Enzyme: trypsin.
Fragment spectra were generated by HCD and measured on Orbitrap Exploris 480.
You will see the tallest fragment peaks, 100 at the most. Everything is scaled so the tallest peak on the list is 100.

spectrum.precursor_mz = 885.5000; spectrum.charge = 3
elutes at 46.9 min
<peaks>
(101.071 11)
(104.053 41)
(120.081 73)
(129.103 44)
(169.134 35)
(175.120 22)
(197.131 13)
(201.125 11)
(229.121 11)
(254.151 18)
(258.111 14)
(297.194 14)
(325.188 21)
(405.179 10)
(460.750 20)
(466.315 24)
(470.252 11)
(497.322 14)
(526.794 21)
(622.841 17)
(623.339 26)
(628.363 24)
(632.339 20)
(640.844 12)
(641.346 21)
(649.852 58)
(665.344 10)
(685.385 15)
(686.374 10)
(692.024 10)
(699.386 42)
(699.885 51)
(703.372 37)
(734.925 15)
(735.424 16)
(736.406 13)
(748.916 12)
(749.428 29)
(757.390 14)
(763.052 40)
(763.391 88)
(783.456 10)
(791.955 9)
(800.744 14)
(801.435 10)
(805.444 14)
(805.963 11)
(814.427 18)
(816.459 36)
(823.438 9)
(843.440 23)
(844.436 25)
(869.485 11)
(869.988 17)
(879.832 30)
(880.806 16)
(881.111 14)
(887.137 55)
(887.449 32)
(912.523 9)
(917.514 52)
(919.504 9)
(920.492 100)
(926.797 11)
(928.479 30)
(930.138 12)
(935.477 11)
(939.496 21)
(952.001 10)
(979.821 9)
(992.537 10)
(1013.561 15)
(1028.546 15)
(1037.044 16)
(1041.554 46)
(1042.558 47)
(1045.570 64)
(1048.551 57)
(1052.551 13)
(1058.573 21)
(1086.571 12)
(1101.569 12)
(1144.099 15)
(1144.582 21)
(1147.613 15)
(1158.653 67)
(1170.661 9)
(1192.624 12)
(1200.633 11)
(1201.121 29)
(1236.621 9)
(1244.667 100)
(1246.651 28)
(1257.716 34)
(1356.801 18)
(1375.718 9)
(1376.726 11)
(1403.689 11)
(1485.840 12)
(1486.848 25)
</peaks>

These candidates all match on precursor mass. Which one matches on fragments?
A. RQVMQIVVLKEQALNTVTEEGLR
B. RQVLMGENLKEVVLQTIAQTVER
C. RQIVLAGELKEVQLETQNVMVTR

The peptide is RQVLMGENLKEVVLQTIAQTVER (B). Matched fragment ions of the b and y series: 1 for A, 20 for B and 2 for C.

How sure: 99%
Annotated peaks:
imm Q: 101.071
imm M: 104.053
y1: 175.120
b4: 497.322
b5: 628.363
y5: 632.339
b11-H2O++: 640.844
b11-NH3++: 641.346
b11++: 649.852
b6: 685.385
b12++: 699.386
b12++ 13C: 699.885
y6: 703.372
b13++: 748.916
b7: 814.427
y7: 816.459
b15++: 869.485
b15++ 13C: 869.988
precursor-NH3+++: 879.832
y16-NH3++: 912.523
y8: 917.514
b8: 928.479
a9: 1013.561
y9-NH3: 1028.546
b9: 1041.554
b9 13C: 1042.558
y9: 1045.570
y10: 1158.653
y11: 1257.716
y12: 1356.801
y13: 1485.840